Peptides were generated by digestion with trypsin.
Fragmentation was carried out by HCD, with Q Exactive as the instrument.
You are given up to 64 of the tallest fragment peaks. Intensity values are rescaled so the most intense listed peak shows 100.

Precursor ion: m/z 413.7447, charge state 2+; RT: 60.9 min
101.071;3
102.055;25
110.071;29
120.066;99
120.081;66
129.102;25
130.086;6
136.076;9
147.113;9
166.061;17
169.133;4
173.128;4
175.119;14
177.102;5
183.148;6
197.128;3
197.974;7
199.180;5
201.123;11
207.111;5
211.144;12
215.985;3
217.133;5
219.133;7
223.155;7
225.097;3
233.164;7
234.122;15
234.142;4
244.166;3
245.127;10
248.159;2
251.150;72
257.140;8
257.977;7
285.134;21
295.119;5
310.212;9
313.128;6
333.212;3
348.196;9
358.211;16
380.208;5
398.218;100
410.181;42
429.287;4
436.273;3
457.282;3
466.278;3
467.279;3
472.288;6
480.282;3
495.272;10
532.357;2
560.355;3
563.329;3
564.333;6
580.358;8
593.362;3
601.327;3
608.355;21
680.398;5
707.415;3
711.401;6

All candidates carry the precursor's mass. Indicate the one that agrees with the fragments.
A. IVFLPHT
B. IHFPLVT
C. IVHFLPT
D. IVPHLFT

The answer is IHFPLVT, option B.

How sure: 95%
Fragment ions: 102.055 (y1-H2O), 110.071 (H immonium), 120.066 (y1), 120.081 (F immonium), 183.148 (int(PL-CO)), 201.123 (y2-H2O), 211.144 (int(PL)), 217.133 (int(FP-CO)), 219.133 (y2), 223.155 (a2), 245.127 (int(FP)), 251.150 (b2), 257.140 (int(HF-CO)), 285.134 (int(HF)), 310.212 (int(PLV)), 348.196 (y6-H2O^2+), 358.211 (int(FPL)), 380.208 (b3-H2O), 398.218 (b3), 457.282 (int(FPLV)), 467.279 (a4), 495.272 (b4), 580.358 (a5), 608.355 (b5)